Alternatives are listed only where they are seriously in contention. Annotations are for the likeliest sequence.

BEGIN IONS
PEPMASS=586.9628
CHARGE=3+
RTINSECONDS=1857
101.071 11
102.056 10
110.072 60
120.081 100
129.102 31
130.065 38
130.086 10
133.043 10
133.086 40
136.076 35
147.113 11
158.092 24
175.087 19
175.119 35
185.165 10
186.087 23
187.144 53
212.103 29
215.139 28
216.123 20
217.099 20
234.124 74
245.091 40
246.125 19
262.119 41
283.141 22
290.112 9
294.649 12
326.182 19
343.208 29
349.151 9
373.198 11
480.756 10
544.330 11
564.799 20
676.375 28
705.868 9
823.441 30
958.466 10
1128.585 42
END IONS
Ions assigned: 175.12: y1, 343.21: y3, 676.38: y6, 823.44: y7, 480.76: y8²⁺, 1128.59: y10, 564.80: y10²⁺, 705.87: y13²⁺, 262.12: b2, 349.15: b3, 158.09: y1-NH3, 326.18: y3-NH3, 245.09: b2-NH3, 234.12: a2, 186.09: int NA, 212.10: int PN, 283.14: int PNA, 110.07: imm(H), 120.08: imm(F)
Peptide candidates: {"NFSPNAPAHFSFVPAR": "99%"}
Mods: none | Chemical formula: C82H115N23O21 | Calculated monoisotopic mass: 1757.8638 Da | Intensity explained: 61% | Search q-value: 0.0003 | Organism: Homo sapiens | Measured neutral mass: 1757.867 Da

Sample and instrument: organism=Homo sapiens. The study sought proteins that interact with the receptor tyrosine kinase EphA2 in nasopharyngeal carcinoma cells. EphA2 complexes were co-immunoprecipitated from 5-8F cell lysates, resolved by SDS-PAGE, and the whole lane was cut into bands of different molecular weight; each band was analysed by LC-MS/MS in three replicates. Conditions of this sample: strain: 5-8F nasopharyngeal carcinoma cell line; material: cell lysate; health: nasopharyngeal carcinoma; extract: anti-EphA2 co-immunoprecipitate, SDS-PAGE in-gel tryptic digest. Proteolytic enzyme: trypsin. Fragmentation was carried out by HCD, with Q Exactive as the instrument.